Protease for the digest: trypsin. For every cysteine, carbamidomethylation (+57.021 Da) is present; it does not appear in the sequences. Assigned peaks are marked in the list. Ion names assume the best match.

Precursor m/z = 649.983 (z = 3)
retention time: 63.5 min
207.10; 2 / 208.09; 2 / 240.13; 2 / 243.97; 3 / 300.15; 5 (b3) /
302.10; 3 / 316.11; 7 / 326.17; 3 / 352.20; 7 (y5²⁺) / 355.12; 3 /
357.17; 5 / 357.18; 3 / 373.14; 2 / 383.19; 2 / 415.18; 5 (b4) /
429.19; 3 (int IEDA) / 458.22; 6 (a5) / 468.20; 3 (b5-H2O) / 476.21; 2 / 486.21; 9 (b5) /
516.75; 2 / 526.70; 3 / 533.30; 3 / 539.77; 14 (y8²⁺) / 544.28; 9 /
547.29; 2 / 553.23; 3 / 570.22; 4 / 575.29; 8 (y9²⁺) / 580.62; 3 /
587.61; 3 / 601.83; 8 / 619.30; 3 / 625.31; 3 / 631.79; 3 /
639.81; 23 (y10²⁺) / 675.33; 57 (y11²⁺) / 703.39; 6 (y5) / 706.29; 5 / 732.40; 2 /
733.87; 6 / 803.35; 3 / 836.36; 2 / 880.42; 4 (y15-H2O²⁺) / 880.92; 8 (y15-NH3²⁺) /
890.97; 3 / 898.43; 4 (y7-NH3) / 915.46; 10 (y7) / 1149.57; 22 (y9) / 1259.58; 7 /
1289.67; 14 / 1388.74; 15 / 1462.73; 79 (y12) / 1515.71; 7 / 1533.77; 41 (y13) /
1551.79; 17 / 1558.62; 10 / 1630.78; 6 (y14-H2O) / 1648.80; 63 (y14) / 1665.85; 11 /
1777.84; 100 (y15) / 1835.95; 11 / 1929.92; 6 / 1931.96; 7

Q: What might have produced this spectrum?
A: GIEDALAEAYPDWSVRR
Estimated confidence: 99%
Probably mixed in: IGLNYVSCSPFRVPIAR (3+), giving 1289.67 (y11) | 1388.74 (y12) | 1551.79 (y13) | 1835.95 (y16)